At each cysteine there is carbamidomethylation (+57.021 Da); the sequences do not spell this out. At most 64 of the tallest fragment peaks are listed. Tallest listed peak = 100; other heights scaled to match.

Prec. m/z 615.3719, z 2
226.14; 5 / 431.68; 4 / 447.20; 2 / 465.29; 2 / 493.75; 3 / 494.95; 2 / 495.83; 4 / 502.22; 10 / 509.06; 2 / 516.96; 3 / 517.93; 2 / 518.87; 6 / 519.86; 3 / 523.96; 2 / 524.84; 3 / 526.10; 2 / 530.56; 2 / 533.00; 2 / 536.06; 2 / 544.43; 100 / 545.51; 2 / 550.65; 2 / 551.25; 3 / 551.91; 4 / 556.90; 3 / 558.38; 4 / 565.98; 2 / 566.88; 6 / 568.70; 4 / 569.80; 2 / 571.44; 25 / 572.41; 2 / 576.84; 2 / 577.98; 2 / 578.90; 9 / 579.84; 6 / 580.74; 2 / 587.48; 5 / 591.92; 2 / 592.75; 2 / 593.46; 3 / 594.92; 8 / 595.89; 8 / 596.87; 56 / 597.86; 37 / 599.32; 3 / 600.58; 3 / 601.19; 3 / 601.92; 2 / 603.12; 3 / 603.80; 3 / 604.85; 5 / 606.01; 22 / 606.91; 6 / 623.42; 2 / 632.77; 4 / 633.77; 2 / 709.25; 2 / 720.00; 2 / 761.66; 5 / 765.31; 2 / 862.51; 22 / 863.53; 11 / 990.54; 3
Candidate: AAPKPAAPKPGPK, secure
Theoretical neutral mass: 1228.7292 Da | Mass error: +0.0 ppm | Explained intensity: 31% | Cleavages seen: 4 of 12 | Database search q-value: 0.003 | Organism: Chlamydomonas reinhardtii | Measured neutral mass: 1228.729 Da
Labelled peaks:
y2-H2O	226.14
b5-H2O	447.20
y11++	544.43
y6	623.42
y9	862.51
y9 isotope	863.53
y10	990.54

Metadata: The sample was prepared from Chlamydomonas reinhardtii. Protein digestion was performed with trypsin. Which fragmentation method? CID. Fragment masses are of low resolution, good to about 0.5 m/z.